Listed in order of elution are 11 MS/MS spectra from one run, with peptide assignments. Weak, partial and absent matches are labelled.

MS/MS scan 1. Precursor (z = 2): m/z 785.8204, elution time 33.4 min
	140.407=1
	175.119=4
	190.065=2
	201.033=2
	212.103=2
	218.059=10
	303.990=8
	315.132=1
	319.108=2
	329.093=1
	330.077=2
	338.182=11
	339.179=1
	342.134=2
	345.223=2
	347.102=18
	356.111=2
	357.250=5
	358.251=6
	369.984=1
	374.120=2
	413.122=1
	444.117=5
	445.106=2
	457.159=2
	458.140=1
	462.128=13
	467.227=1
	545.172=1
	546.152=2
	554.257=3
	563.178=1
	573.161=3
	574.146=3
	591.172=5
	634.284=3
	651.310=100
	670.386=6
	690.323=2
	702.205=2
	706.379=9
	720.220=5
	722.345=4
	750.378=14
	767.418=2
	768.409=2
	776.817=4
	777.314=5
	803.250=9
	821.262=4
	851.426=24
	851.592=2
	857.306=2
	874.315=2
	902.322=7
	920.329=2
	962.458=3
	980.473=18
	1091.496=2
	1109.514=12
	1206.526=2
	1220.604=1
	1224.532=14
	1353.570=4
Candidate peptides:
- C[+57.0215]GEDEETVPSEYR (0.99)
Identified fragments: {"175.119": "y1", "190.065": "a2", "218.059": "b2", "319.108": "a3", "329.093": "b3-H2O", "338.182": "y2", "347.102": "b3", "356.111": "internal EDE-H2O", "374.120": "internal EDE", "444.117": "b4-H2O", "462.128": "b4", "467.227": "y3", "554.257": "y4", "563.178": "a5", "573.161": "b5-H2O", "591.172": "b5", "634.284": "y5-NH3", "651.310": "y5", "702.205": "b6-H2O", "720.220": "b6", "750.378": "y6", "776.817": "p-H2O++", "777.314": "p-NH3++", "803.250": "b7-H2O", "821.262": "b7", "851.426": "y7", "902.322": "b8-H2O", "920.329": "b8", "962.458": "y8-H2O", "980.473": "y8", "1091.496": "y9-H2O", "1109.514": "y9", "1206.526": "y10-H2O", "1224.532": "y10", "1353.570": "y11"}

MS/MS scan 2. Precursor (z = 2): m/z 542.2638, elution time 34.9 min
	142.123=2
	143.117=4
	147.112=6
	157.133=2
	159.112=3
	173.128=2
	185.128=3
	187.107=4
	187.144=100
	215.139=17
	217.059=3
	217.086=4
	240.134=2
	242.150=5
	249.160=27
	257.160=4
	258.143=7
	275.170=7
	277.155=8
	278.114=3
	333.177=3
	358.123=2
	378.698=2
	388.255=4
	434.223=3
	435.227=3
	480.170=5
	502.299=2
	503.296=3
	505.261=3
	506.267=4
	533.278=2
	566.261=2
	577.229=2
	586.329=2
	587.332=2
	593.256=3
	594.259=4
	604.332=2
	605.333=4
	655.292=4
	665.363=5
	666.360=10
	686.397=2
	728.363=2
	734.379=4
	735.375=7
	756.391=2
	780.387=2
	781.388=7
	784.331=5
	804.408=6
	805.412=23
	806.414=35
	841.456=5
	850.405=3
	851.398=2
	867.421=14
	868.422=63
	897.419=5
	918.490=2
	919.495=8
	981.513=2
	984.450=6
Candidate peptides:
- VSLESEYEK (0.90)
Identified fragments: {"147.112": "y1", "159.112": "a2", "187.107": "b2", "258.143": "y2-H2O", "655.292": "y5", "784.331": "y6", "897.419": "y7", "984.450": "y8"}
Likely co-fragmented peptide: YLAEVATGEK [z=2] - b2 277.155, y3 333.177, y4 434.223, y5 505.261, y6 604.332, y8 804.408, b8 805.412

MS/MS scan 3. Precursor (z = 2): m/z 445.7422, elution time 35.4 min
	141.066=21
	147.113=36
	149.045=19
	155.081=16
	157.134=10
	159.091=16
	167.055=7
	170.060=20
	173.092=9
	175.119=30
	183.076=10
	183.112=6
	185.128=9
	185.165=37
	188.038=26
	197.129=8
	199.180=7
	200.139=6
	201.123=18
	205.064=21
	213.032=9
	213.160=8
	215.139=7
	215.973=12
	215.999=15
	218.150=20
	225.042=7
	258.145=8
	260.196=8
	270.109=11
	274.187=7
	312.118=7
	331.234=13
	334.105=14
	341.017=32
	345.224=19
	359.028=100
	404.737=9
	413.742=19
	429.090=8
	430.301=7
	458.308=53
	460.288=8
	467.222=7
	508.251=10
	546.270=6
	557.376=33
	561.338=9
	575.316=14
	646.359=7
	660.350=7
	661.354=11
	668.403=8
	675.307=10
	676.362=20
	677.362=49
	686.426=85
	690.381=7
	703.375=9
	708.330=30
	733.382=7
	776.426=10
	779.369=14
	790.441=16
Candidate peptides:
- GM[+15.9949]EVLAVR (0.99)
Identified fragments: {"141.066": "b2-CH4SO", "175.119": "y1", "205.064": "b2", "270.109": "b3-CH4SO", "274.187": "y2", "334.105": "b3", "345.224": "y3", "413.742": "p-CH4SO++", "458.308": "y4", "557.376": "y5", "668.403": "y6-H2O"}

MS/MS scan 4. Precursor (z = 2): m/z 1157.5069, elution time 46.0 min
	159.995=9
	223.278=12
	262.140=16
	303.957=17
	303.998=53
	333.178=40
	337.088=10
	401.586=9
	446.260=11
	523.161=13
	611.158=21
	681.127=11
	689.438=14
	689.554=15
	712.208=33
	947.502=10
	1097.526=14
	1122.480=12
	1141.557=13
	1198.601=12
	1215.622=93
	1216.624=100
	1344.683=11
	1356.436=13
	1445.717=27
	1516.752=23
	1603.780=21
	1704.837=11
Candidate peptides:
- [+42.0106]-M[+15.9949]M[+15.9949]C[+57.0215]GGTSATQPATAETQAIADK (0.90)
Identified fragments: {"262.140": "y2", "333.178": "y3", "337.088": "b2", "446.260": "y4", "611.158": "b5", "712.208": "b6", "1198.601": "y12-NH3", "1215.622": "y12", "1216.624": "y12 isotope"}

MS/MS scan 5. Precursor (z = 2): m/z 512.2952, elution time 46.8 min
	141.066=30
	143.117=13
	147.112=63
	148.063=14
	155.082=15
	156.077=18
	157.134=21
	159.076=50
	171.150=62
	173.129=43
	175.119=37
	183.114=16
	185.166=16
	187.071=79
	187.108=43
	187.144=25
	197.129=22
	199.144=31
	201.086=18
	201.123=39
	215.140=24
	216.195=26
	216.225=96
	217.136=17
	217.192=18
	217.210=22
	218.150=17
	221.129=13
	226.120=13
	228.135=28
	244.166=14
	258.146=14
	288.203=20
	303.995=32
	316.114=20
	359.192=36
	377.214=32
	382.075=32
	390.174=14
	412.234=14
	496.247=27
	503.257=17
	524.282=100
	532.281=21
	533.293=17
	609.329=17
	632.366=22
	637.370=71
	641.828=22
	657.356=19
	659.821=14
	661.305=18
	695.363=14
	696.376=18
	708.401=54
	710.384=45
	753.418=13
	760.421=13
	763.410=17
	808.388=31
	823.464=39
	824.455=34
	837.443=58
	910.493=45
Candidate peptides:
- LSLTLHPDK (0.99)
Identified fragments: {"147.112": "y1", "173.129": "a2", "183.114": "b2-H2O", "201.123": "b2", "359.192": "y3", "412.234": "y7++", "496.247": "y4", "609.329": "y5", "710.384": "y6", "823.464": "y7", "910.493": "y8"}
Likely co-fragmented peptide: GEEALFTTR [z=2] - y1 175.119, b2 187.071, b3 316.114, y3 377.214, y4 524.282, y6 708.401, y7 837.443

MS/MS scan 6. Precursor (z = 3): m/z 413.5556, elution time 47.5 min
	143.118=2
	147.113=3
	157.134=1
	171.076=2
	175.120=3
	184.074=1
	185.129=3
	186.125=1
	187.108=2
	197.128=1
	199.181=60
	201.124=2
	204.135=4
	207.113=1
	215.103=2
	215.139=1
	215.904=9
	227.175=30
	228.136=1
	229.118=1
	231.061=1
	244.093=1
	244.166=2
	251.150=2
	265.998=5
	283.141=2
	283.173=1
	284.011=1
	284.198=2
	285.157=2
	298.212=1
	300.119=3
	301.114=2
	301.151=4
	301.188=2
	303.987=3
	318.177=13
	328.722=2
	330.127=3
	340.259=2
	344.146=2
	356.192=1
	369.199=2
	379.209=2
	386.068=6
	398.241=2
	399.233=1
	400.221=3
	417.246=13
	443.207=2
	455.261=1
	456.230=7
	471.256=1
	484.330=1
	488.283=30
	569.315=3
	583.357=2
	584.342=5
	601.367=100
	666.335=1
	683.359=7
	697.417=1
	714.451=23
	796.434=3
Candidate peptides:
- IDDVINISGHR (0.90)
Identified fragments: {"175.120": "y1", "201.124": "a2", "229.118": "b2", "285.157": "y5++", "344.146": "b3", "369.199": "y3", "443.207": "b4", "456.230": "y4", "569.315": "y5", "666.335": "y6-NH3", "683.359": "y6", "796.434": "y7"}

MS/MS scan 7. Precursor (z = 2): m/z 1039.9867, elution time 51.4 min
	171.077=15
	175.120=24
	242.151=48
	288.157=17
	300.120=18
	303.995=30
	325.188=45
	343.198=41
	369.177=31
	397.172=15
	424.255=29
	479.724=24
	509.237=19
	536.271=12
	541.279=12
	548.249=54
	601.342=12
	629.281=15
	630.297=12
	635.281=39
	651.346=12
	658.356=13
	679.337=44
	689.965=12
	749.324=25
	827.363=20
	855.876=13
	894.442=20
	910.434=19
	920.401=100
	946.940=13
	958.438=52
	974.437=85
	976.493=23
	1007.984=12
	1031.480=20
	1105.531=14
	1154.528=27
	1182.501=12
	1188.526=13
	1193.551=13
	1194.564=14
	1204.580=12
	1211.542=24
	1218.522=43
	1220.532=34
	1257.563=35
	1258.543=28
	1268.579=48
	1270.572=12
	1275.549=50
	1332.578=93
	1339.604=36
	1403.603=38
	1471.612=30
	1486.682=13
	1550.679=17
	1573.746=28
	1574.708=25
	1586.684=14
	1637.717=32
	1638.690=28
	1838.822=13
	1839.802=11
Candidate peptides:
- IQTVSFAGGPM[+15.9949]PQNSPM[+15.9949]ER (0.99)
Identified fragments: {"175.120": "y1", "242.151": "b2", "288.157": "internal TVS", "325.188": "b3-H2O", "343.198": "b3", "424.255": "b4-H2O", "548.249": "y4", "629.281": "y11-H2O++", "635.281": "y5", "658.356": "b6-H2O", "749.324": "y6", "910.434": "y8-CH4SO", "974.437": "y8", "1007.984": "p-CH4SO++", "1031.480": "p-NH3++", "1105.531": "b11", "1154.528": "y10-CH4SO", "1211.542": "y11-CH4SO", "1218.522": "y10", "1258.543": "y11-NH3", "1268.579": "y12-CH4SO", "1275.549": "y11", "1332.578": "y12", "1339.604": "y13-CH4SO", "1403.603": "y13", "1486.682": "y14-CH4SO", "1550.679": "y14", "1637.717": "y15"}

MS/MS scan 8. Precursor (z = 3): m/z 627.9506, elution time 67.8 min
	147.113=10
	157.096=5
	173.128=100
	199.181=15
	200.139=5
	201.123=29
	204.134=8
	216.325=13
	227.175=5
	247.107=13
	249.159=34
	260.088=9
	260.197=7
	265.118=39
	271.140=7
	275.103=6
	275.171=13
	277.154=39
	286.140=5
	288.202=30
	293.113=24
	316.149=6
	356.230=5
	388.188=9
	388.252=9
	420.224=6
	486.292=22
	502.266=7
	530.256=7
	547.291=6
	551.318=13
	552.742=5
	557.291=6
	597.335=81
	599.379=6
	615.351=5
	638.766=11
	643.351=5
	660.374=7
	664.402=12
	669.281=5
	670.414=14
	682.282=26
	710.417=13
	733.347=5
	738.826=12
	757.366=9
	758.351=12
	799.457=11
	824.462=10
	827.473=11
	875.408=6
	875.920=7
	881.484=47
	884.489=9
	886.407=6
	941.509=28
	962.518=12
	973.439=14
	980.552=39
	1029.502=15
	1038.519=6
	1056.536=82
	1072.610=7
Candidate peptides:
- EYLLSGDMSEAEHC[+57.0215]LK (0.99)
Identified fragments: {"147.113": "y1", "260.197": "y2", "265.118": "a2", "275.103": "b2-H2O", "293.113": "b2", "388.188": "b3-H2O", "420.224": "y3", "552.742": "y9++", "557.291": "y4", "638.766": "y11++", "682.282": "y12++", "738.826": "y13++", "757.366": "y6", "886.407": "y7", "973.439": "y8"}
Likely co-fragmented peptide: IYVGNLPPDIR [z=2] - b2 277.154, y2 288.202, b5 547.291, y5 597.335, b6 660.374, y6 710.417, y7 824.462, y8 881.484, y9 980.552

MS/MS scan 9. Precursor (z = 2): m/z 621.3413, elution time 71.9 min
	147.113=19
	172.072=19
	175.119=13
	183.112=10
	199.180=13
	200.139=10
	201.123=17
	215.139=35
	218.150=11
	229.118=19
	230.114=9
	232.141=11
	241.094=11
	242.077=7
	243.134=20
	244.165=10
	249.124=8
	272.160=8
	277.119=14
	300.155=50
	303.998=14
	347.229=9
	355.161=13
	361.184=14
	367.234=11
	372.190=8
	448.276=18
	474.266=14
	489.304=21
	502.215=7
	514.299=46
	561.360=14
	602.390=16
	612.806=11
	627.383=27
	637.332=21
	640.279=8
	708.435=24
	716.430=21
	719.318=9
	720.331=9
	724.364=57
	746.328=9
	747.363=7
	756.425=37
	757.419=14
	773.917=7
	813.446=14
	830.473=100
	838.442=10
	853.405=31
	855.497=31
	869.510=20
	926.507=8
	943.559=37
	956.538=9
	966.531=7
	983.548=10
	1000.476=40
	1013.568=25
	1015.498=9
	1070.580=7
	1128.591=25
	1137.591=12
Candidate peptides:
- IDGSLEIPLER (0.99)
Identified fragments: {"175.119": "y1", "201.123": "a2", "229.118": "b2", "355.161": "b4-H2O", "514.299": "y4", "627.383": "y5", "756.425": "y6", "869.510": "y7", "956.538": "y8", "1013.568": "y9", "1128.591": "y10"}
Likely co-fragmented peptide: ELFESYIEGR [z=2] - y2 232.141, b2 243.134, y3 361.184, y4 474.266, y5 637.332, y6 724.364, y7 853.405, y8 1000.476

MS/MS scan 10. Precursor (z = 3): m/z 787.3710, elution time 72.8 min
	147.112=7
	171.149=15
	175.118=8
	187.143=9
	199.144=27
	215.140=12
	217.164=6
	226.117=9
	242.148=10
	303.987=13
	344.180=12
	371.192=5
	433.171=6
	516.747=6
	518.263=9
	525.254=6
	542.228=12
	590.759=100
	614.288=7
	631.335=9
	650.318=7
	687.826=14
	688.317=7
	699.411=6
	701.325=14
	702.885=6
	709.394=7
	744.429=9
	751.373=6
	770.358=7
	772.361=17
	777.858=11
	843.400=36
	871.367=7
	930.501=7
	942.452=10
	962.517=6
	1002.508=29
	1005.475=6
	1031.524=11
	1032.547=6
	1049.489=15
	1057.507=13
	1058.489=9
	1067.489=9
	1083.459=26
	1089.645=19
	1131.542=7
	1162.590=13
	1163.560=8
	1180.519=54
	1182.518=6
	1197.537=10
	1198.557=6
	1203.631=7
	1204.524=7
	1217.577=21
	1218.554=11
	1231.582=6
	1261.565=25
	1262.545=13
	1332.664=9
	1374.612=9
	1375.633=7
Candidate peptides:
- LDGNHITQTSLPPDMYEC[+57.0215]LR (0.90)
Identified fragments: {"175.118": "y1", "525.254": "b10-H2O++", "542.228": "y8++", "590.759": "y9++", "650.318": "b6", "751.373": "b7", "871.367": "y6", "1049.489": "b10-H2O", "1057.507": "y18-H2O++", "1083.459": "y8", "1162.590": "b11-H2O", "1163.560": "b11-NH3", "1180.519": "y9"}
Likely co-fragmented peptide: VVIGM[+15.9949]DVAASEFYR [z=2] - b2 199.144, y4 614.288, y5 701.325, y6 772.361, y7 843.400, y10 1204.524

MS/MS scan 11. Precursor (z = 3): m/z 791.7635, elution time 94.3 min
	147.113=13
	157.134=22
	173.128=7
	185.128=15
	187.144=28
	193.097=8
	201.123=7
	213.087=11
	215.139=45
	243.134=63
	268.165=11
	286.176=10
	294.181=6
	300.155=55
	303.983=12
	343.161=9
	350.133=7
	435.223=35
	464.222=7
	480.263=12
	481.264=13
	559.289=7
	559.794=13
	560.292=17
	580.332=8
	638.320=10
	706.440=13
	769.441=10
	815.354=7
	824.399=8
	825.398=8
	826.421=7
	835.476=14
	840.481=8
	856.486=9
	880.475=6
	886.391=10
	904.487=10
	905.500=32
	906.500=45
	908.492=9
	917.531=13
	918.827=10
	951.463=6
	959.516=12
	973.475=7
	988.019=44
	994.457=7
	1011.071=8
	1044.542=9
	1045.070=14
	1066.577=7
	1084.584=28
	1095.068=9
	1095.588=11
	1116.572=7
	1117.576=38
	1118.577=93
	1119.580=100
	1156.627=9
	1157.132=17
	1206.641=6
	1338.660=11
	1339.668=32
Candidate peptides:
- LATLGGSQVLGLDREIGNFEVGK (0.60)
- something unlisted (0.40)
Identified fragments: {"147.113": "y1", "157.134": "a2", "185.128": "b2", "268.165": "b3-H2O", "286.176": "b3", "959.516": "y18++", "988.019": "y19++", "1044.542": "y20++", "1095.068": "y21++"}

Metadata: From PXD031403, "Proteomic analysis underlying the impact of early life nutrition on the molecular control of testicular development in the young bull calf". Source organism: Bos taurus. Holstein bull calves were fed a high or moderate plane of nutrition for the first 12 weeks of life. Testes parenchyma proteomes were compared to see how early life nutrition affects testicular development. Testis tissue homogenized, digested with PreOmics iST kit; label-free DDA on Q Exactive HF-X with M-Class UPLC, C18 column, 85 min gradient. Enzymatic digestion was performed using trypsin. Note that fragmentation was by HCD.